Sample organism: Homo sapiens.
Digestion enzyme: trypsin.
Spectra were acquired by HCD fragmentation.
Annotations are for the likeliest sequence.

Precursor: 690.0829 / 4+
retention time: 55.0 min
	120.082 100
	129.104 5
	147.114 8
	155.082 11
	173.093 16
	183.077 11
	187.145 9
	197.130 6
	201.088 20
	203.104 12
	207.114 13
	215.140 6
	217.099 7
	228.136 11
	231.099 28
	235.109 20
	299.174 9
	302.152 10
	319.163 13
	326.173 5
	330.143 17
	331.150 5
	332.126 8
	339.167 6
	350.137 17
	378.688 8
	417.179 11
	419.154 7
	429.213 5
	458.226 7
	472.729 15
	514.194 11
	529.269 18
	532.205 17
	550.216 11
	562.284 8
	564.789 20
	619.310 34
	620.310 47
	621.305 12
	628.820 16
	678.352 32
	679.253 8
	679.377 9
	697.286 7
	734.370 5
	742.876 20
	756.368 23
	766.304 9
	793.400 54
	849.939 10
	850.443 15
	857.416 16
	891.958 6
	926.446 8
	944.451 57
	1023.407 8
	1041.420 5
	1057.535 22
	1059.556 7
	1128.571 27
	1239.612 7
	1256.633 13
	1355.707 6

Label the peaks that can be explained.
120.082 = Imm-F, 129.104 = y1-H2O, 147.114 = y1, 173.093 = a2, 183.077 = b2-H2O, 187.145 = int TL-CO, 197.130 = int TL-H2O, 201.088 = b2, 203.104 = int TE-CO, 207.114 = int FS-CO, 215.140 = int TL, 217.099 = int FS-H2O, 228.136 = int VQ, 231.099 = int TE, 235.109 = int FS, 299.174 = int VQA, 319.163 = y3, 330.143 = b3-H2O, 332.126 = int FSN(+0.98)-H2O, 350.137 = int FSN(+0.98), 378.688 = y8²⁺, 417.179 = b4-H2O, 429.213 = y9²⁺, 458.226 = int TEVQ, 472.729 = y10²⁺, 529.269 = y11²⁺, 532.205 = b5-H2O, 550.216 = b5, 562.284 = y6, 564.789 = y12²⁺, 619.310 = y7, 620.310 = y13-NH3²⁺, 628.820 = y13²⁺, 678.352 = y14²⁺, 697.286 = b6, 734.370 = y15-NH3²⁺, 742.876 = y15²⁺, 756.368 = y8, 766.304 = b7-H2O, 793.400 = y16²⁺, 849.939 = y17²⁺, 850.443 = y17²⁺ isotope, 857.416 = y9, 891.958 = y18-NH3²⁺, 926.446 = y10-H2O, 944.451 = y10, 1041.420 = b10-H2O, 1057.535 = y11, 1128.571 = y12, 1239.612 = y13-NH3, 1256.633 = y13, 1355.707 = y14

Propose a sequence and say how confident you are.
EAFSN(+0.98)FSSSTLTEVQAISTHGGSVGDK
Reliability: 99%

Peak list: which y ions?
y1, y3, y6, y7, y8, y9, y10, y11, y12, y13, y14, y15, y16 and y17.

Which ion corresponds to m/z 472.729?
The signal at m/z 472.729 is annotated y10²⁺: the last 10 residues (STHGGSVGDK), charge 2+.

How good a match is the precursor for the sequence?
theoretical_mz=690.0767; error=+9.0 ppm.